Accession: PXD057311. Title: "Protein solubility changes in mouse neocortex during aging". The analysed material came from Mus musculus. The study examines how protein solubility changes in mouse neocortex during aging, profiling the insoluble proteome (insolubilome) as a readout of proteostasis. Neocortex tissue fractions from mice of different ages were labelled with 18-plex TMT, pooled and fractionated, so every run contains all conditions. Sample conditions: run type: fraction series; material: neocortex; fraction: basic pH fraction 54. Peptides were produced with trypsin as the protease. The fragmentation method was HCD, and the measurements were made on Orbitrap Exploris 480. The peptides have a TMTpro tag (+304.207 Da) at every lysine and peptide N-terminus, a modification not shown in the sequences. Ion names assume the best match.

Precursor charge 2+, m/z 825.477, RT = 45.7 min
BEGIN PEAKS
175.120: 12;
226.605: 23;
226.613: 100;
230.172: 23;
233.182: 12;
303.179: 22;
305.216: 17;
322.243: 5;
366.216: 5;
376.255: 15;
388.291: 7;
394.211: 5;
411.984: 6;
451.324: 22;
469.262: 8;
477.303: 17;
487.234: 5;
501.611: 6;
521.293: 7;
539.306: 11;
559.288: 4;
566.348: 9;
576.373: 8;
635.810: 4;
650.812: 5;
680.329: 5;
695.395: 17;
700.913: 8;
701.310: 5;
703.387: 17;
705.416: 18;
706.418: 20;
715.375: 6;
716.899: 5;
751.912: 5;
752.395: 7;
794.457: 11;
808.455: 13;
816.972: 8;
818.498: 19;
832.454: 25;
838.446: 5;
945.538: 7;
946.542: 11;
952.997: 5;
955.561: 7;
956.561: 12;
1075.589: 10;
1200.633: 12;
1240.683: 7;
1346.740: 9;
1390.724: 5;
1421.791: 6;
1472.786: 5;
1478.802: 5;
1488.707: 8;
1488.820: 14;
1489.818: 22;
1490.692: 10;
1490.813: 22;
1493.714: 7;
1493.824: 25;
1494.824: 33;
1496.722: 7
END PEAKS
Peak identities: tag ion at 305.22, b1 at 376.26, y1 at 451.32, b2 at 477.30, y2 at 566.35, b3 at 576.37, y3 at 695.40, b4 at 705.42, prec-NH3++ at 816.97, b5 at 818.50, y4 at 832.45, y5 at 945.54, b6 at 955.56
First choice: ATVELHEDK
ID confidence: very high
Mods: only the fixed ones; Molecular formula: C60[13C]14H122N14[15N]4O23; Calculated monoisotopic mass: 1648.9281 Da; Intensity explained: 24%; Bond coverage: 8 of 8; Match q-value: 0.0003